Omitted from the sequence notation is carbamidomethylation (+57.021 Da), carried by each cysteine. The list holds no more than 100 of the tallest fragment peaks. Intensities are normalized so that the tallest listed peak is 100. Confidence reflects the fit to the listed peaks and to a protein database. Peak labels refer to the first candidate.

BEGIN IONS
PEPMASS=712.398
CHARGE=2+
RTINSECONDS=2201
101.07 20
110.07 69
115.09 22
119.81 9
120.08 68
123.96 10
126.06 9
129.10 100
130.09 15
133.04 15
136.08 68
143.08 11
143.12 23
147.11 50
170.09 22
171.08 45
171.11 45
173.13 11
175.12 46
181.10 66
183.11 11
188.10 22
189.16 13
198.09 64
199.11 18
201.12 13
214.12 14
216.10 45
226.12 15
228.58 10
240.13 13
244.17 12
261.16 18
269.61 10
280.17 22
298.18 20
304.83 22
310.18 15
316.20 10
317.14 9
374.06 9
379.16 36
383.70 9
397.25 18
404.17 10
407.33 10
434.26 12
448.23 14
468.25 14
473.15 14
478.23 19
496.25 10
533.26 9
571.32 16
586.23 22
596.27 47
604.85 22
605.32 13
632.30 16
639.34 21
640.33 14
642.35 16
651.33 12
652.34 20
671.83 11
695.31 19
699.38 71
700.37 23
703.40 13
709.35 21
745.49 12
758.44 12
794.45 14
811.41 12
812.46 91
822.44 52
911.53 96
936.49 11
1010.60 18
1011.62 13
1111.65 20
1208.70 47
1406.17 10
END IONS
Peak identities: y1 (147.11), y4 (434.26), y5 (571.32), y6 (642.35), y7 (699.38), y8 (812.46), y9 (911.53), y10 (1010.60), y11 (1111.65), y12 (1208.70), y12++ (604.85), b2 (216.10), b13++ (639.34), y1-H2O (129.10), y1-NH3 (130.09), y8-H2O (794.45), b2-H2O (198.09), b5-NH3 (496.25), a1 (101.07), a2 (188.10), prec-H2O++ (703.40), internal-PTV-H2O (280.17), internal-PTV (298.18), internal-PTVV (397.25), immonium H (110.07)
Putative IDs: {"QSPTVVLGAHSLSK": "99%"}
Elemental formula: C62H106N18O20
Calculated monoisotopic mass: 1422.7831 Da
Bonds covered: 10 of 13
Taxon: Homo sapiens
Observed mass: 1422.781 Da

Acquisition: The biological source of the sample is Homo sapiens. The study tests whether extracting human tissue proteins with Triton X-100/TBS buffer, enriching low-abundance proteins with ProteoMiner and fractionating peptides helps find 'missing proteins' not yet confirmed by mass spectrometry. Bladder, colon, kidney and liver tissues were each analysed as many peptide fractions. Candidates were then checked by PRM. Experimental condition: material: liver tissue; method: LC-MS/MS, Q Exactive HF. Fragmentation used: HCD.